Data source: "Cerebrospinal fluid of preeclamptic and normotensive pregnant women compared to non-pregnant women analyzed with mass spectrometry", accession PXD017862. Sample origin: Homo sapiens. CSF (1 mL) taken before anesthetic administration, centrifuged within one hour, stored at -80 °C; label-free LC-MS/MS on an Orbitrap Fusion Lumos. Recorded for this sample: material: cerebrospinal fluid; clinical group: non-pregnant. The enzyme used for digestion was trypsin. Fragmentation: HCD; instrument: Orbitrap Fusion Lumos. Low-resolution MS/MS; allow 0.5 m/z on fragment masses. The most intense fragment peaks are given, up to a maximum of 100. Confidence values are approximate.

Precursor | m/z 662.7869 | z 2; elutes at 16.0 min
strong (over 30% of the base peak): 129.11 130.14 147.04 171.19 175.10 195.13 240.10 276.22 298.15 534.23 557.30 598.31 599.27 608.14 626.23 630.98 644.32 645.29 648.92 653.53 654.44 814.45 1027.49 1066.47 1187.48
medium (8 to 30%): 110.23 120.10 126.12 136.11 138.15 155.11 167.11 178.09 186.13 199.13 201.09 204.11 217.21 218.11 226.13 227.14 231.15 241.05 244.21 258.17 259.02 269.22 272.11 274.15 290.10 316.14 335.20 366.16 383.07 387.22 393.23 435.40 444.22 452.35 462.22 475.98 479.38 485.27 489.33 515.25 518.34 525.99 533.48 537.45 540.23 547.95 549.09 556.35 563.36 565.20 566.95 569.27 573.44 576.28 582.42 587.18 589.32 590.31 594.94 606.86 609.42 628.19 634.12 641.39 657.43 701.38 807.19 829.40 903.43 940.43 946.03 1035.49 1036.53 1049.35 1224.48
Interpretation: HC(cam)C(cam)VSYLQ(deam)EK
Conf.: 98%
Elemental formula: C55H85N15O19S2
Precursor mass error: +0.4 ppm
Cleavages seen: 7 of 9
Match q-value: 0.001
Protein: Fibulin-2 (FBLN2, P98095)
Residues: 478-487
Taxon: Homo sapiens
Neutral mass: 1323.559 Da
Order taken from the database: C3-V4, L7-Q8
Assigned peaks: 147.04 (y1); 276.22 (y2); 518.34 (y4); 1027.49 (y8); 1187.48 (y9); 298.15 (b2); 557.30 (b4); 644.32 (b5); 129.11 (y1-H2O); 258.17 (y2-H2O); 387.22 (y3-H2O); 626.23 (b5-H2O); 653.53 (precursor-H2O++); 136.11 (imm Y)